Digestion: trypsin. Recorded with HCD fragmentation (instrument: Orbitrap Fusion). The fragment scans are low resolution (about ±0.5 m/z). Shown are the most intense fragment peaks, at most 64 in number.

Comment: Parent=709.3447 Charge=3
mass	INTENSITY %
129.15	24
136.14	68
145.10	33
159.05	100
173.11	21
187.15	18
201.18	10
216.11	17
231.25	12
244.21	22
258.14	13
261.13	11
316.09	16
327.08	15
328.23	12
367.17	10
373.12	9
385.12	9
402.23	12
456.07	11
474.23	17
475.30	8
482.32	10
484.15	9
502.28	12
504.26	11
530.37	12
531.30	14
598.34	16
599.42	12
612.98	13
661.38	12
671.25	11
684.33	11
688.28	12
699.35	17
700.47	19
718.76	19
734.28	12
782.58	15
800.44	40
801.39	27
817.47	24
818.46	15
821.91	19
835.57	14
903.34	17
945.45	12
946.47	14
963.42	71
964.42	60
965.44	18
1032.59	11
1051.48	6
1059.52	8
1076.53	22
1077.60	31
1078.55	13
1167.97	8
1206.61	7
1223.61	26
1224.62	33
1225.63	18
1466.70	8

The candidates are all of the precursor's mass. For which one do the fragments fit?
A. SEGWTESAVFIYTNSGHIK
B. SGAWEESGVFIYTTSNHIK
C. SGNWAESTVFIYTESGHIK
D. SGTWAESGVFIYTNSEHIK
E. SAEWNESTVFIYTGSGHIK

SGAWEESGVFIYTTSNHIK, listed as B. Matched b and y ions: 3 for A, 15 for B, 1 for C, 2 for D and 5 for E.

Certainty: firm
Matched peaks:
* 598.34 = y5
* 699.35 = y6
* 800.44 = y7
* 963.42 = y8
* 482.32 = y8^2
* 1076.53 = y9
* 1223.61 = y10
* 1466.70 = y13
* 734.28 = y13^2
* 145.10 = b2
* 216.11 = b3
* 402.23 = b4
* 531.30 = b5
* 903.34 = b9
* 129.15 = y1-H2O
* 945.45 = y8-H2O
* 946.47 = y8-NH3
* 1059.52 = y9-NH3
* 1206.61 = y10-NH3
* 136.14 = imm Y
* 159.05 = imm W